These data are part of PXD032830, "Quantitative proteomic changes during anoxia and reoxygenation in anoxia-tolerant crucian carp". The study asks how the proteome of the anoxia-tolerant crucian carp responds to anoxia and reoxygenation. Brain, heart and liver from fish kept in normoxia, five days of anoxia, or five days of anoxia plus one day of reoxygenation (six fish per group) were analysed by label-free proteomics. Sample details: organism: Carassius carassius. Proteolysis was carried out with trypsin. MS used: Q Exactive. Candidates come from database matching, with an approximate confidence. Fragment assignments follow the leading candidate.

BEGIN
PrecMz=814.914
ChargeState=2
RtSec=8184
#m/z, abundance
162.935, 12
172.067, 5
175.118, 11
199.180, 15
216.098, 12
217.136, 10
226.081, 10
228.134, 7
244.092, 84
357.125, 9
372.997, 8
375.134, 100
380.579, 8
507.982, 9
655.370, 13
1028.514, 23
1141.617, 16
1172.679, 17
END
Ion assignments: 216.10 = a2 | 226.08 = b2-H2O | 228.13 = int. IGG | 244.09 = b2 | 357.13 = b3-H2O | 375.13 = b3 | 655.37 = y5 | 1028.51 = y10 | 1141.62 = y11
Candidates:
1. NEMIIGGGMAFTFLK - fairly confident, 90%
Explained intensity: 74% | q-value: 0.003 | Precursor neutral mass: 1627.813 Da | Order taken from the database: N1-E2, G6-A10, F11-K15